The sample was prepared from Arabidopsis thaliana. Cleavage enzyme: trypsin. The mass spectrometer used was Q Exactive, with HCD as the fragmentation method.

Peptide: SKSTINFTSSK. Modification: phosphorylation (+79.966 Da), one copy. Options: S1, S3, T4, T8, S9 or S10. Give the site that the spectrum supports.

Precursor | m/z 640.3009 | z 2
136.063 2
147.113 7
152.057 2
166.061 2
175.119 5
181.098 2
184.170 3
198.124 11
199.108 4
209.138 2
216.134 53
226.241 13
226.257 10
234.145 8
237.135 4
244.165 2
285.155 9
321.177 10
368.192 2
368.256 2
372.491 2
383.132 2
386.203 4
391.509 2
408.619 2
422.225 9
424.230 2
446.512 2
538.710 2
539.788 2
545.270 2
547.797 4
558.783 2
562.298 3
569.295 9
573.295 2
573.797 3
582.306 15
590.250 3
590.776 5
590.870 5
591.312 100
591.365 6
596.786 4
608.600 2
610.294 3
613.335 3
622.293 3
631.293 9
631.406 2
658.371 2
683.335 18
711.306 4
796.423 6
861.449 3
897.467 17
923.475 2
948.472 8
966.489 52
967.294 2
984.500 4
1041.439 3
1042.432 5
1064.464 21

The site turns out to be S3: SKS(ph)TINFTSSK. Putting the modification on S3 matches b3 at 383.132 and y8 at 897.467; putting it on T4 does not. S3, not S1, is consistent with y10^2+ at 596.786 and y9 at 1064.464. When tested against y4 at 422.225, y6 at 683.335 and y8 at 897.467, the placement at S3 holds and the placement at T8 does not.

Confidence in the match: high, 99%
Peak assignments:
147.113  y1
198.124  b2-H2O
199.108  b2-NH3
216.134  b2
234.145  y2
321.177  y3
383.132  b3
386.203  b4-H3PO4
422.225  y4
547.797  y10-H3PO4^2+
569.295  y5
591.312  precursor-H3PO4^2+
596.786  y10^2+
613.335  b6-H3PO4
631.293  precursor-H2O^2+
683.335  y6
711.306  b6
796.423  y7
861.449  b8-H3PO4
897.467  y8
948.472  b9-H3PO4
966.489  y9-H3PO4
1064.464  y9